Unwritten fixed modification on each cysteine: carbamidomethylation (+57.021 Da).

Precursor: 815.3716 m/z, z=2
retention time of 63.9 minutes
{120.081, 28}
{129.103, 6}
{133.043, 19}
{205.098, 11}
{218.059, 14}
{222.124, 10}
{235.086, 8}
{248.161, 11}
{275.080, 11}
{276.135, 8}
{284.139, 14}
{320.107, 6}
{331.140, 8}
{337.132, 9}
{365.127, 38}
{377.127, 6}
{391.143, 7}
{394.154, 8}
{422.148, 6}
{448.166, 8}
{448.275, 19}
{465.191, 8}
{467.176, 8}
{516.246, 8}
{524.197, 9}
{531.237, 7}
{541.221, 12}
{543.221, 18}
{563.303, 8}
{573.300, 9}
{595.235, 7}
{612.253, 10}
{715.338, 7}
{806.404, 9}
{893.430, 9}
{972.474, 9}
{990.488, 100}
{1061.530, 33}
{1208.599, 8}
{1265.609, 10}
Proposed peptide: FGCGFAPSGWDSLTK (99%)
Elemental formula: C74H104N18O22S
Theoretical neutral mass: 1628.7293 Da
Mass error: -0.4 ppm
Intensity explained: 73%
Cleavages seen: 10 of 14
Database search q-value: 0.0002
Species: Mycobacterium tuberculosis
Explained peaks: 120.081: imm(F) | 129.103: y1-H2O | 133.043: imm(C(cam)) | 205.098: b2 | 218.059: internal GC | 248.161: y2 | 275.080: internal GCG | 276.135: internal GFA | 331.140: internal SGW | 337.132: a3 | 365.127: b3 | 394.154: a4 | 422.148: b4 | 448.275: y4 | 543.221: internal PSGWD | 563.303: y5 | 806.404: y7 | 893.430: y8 | 972.474: y9-H2O | 990.488: y9 | 1061.530: y10 | 1208.599: y11 | 1265.609: y12

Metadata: The sample is from Mycobacterium tuberculosis TBR27. The sample: material: inner membrane domain fraction; medium: Middlebrook 7H9 with OADC. The sample was digested using trypsin. Note that the instrument was Q Exactive.